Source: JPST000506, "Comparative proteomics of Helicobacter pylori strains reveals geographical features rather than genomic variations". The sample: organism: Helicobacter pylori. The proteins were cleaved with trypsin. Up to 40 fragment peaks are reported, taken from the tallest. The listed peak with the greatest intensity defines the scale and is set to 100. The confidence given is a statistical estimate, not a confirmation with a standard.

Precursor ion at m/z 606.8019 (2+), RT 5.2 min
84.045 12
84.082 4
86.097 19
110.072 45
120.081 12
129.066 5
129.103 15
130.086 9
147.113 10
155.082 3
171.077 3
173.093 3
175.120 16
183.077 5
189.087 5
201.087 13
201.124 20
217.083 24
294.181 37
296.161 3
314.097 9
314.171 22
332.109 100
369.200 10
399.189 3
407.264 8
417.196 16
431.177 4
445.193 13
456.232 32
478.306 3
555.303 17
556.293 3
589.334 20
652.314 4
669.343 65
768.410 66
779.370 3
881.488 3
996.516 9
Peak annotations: 86.097 imm(L/I); 110.072 imm(H); 175.120 y_1; 189.087 a_2; 217.083 b_2; 314.097 b_3-H2O; 332.109 b_3; 369.200 y_3; 417.196 a_4; 445.193 b_4; 456.232 y_4; 555.303 y_5; 652.314 y_6-NH3; 669.343 y_6; 768.410 y_7; 881.488 y_8; 996.516 y_9
First choice: TDDIVNVSGHR
Match confidence: almost certain, 99%
PTMs: none | Share of listed intensity explained: 67% | Protein match: Acetyl-coenzyme A synthetase (acsA, O25686) | Position in protein: 526-536 | Observed mass: 1211.589 Da | Order taken from the database: T1-D2, G9-H10